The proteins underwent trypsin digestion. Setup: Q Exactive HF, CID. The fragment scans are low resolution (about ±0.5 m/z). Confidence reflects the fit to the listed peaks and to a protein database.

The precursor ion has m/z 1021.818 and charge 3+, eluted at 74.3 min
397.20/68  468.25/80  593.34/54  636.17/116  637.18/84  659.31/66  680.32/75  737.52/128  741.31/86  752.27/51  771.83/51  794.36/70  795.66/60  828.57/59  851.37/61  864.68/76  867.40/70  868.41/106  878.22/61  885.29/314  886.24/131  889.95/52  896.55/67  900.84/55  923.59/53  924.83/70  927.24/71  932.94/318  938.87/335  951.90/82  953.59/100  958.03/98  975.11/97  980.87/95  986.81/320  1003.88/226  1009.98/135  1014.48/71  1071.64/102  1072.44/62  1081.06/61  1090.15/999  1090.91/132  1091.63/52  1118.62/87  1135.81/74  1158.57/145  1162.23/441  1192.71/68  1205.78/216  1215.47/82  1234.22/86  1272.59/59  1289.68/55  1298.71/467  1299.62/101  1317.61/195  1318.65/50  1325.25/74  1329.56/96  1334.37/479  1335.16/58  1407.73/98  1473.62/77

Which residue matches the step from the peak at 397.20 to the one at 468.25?
Measured gap 71.05 versus residue mass 71.04: a match to alanine (A).

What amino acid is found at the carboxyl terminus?
Serine [S].

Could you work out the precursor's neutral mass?
Evaluating 3 × (m/z − 1.00728) gives 3062.432 Da.

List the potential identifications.
[+304.2071]-GGSSSGGGYGSGGGGSSSVK[+304.2071]GSSGEAFGSS
Estimated confidence: secure
Other candidates: none close

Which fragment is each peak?
m/z 397.20: y4
m/z 468.25: y5
m/z 593.34: b4
m/z 636.17: y7-H2O
m/z 659.31: y11²⁺
m/z 680.32: b5
m/z 737.52: b16²⁺ or b6
m/z 741.31: y8
m/z 771.83: b17-H2O²⁺
m/z 794.36: b7
m/z 851.37: b8
m/z 867.40: y10-H2O
m/z 885.29: y10
m/z 886.24: y10 iso1
m/z 896.55: y17²⁺
m/z 924.83: y18²⁺
m/z 953.59: y19²⁺
m/z 1014.48: b9
m/z 1071.64: b10
m/z 1081.06: b20-H2O²⁺
m/z 1090.15: b20²⁺
m/z 1118.62: b21²⁺
m/z 1135.81: y23²⁺
m/z 1158.57: b11
m/z 1162.23: b22²⁺
m/z 1192.71: y25²⁺
m/z 1205.78: b23²⁺
m/z 1215.47: b12
m/z 1234.22: b24²⁺
m/z 1272.59: b13
m/z 1289.68: b25-H2O²⁺
m/z 1298.71: b25²⁺
m/z 1317.61: y11
m/z 1318.65: y11 iso1
m/z 1325.25: b26-H2O²⁺
m/z 1329.56: b14
m/z 1334.37: b26²⁺
m/z 1407.73: b27²⁺
m/z 1473.62: b16

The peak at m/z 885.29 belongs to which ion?
m/z 885.29, ion y10, the last 10 residues (GSSGEAFGSS), charge 1+.

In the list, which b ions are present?
b4, b5, b7, b8, b9, b10, b11, b12, b13, b14, b16, b20, b21, b22, b23, b24, b25, b26 and b27.